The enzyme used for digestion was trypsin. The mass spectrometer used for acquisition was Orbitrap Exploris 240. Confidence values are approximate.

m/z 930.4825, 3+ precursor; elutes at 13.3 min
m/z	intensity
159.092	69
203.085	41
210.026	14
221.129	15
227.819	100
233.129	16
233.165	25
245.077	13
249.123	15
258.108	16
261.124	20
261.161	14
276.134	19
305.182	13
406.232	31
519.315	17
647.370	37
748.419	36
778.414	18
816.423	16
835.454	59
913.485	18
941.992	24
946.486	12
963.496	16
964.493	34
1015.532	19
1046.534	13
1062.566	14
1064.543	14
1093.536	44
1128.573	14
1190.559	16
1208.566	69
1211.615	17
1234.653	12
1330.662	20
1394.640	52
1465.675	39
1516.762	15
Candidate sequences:
1. IFQEEIFGPVLSVTTFKDYDEAIK, probability 90%
Molecular formula: C131H197N27O40 | Intensity explained: 20% | Neutral mass: 2788.426 Da | Order taken from the database: I1-F2, Q3-I6, P9-L11, S12-V13, F16-K24
Explained peaks:
y9: 1128.573
y11: 1330.662
y13: 1516.762
y16²⁺: 913.485
y17²⁺: 941.992
y18²⁺: 1015.532
b2: 261.161
b8: 964.493
y8-H2O: 963.496
y10-H2O: 1211.615
a2: 233.165